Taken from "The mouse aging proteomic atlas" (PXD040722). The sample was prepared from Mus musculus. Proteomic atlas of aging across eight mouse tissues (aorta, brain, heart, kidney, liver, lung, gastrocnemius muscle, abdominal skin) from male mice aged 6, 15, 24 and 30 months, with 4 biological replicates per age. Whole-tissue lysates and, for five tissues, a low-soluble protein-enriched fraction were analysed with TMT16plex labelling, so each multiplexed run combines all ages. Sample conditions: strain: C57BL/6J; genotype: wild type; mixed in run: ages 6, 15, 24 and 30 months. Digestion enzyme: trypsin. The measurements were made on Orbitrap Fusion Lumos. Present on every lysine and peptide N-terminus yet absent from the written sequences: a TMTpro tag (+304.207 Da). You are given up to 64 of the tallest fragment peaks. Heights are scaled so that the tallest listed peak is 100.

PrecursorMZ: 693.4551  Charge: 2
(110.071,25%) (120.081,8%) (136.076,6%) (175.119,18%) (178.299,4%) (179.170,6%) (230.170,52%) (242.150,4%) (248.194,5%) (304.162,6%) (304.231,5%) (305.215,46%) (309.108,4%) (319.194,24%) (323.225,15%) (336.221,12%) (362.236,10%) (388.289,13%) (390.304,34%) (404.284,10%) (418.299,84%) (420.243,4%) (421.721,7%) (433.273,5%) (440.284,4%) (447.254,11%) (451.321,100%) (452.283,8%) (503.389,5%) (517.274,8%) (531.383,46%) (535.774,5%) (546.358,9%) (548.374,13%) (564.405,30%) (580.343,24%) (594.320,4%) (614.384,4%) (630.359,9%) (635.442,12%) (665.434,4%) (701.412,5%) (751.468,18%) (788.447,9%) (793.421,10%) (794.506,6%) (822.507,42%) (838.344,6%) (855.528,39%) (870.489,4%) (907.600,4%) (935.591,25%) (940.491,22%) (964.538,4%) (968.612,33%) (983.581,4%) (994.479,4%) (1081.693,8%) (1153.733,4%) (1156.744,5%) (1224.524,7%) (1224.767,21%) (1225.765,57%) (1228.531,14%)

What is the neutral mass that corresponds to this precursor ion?
1384.896 Da. Working: subtract the proton mass 1.00728 from the m/z, then multiply by 2.

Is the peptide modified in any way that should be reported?
Modifications to report: none.

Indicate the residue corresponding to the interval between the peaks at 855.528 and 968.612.
It works out to 113.084, which fits leucine or isoleucine (L/I) (residue mass 113.084).

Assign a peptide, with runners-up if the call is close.
- LLYGAIK, probability 90%

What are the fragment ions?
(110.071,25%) [unknown] (120.081,8%) [unknown] (136.076,6%) [immonium Y] (175.119,18%) [unknown] (178.299,4%) [unknown] (179.170,6%) [unknown] (230.170,52%) [unknown] (242.150,4%) [internal-GAI] (248.194,5%) [unknown] (304.162,6%) [unknown] (304.231,5%) [unknown] (305.215,46%) [whole tag] (309.108,4%) [unknown] (319.194,24%) [unknown] (323.225,15%) [unknown] (336.221,12%) [unknown] (362.236,10%) [unknown] (388.289,13%) [unknown] (390.304,34%) [a1] (404.284,10%) [unknown] (418.299,84%) [b1] (420.243,4%) [unknown] (421.721,7%) [unknown] (433.273,5%) [unknown] (440.284,4%) [unknown] (447.254,11%) [unknown] (451.321,100%) [y1] (452.283,8%) [unknown] (503.389,5%) [a2] (517.274,8%) [unknown] (531.383,46%) [b2] (535.774,5%) [unknown] (546.358,9%) [unknown] (548.374,13%) [unknown] (564.405,30%) [y2] (580.343,24%) [unknown] (594.320,4%) [unknown] (614.384,4%) [unknown] (630.359,9%) [unknown] (635.442,12%) [y3] (665.434,4%) [unknown] (701.412,5%) [unknown] (751.468,18%) [b4] (788.447,9%) [unknown] (793.421,10%) [unknown] (794.506,6%) [a5] (822.507,42%) [b5] (838.344,6%) [unknown] (855.528,39%) [y5] (870.489,4%) [unknown] (907.600,4%) [a6] (935.591,25%) [b6] (940.491,22%) [unknown] (964.538,4%) [unknown] (968.612,33%) [y6] (983.581,4%) [unknown] (994.479,4%) [unknown] (1081.693,8%) [unknown] (1153.733,4%) [unknown] (1156.744,5%) [unknown] (1224.524,7%) [unknown] (1224.767,21%) [unknown] (1225.765,57%) [unknown] (1228.531,14%) [unknown]

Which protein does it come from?
Dimethylaniline monooxygenase [N-oxide-forming] 2 (Fmo2, Q8K2I3), residues 292 to 298.

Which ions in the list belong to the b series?
b1, b2, b4, b5 and b6.

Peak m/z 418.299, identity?
The identity of the m/z 418.299 peak is b1: the first residue (L), charge 1+.

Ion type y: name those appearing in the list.
y1, y2, y3, y5 and y6.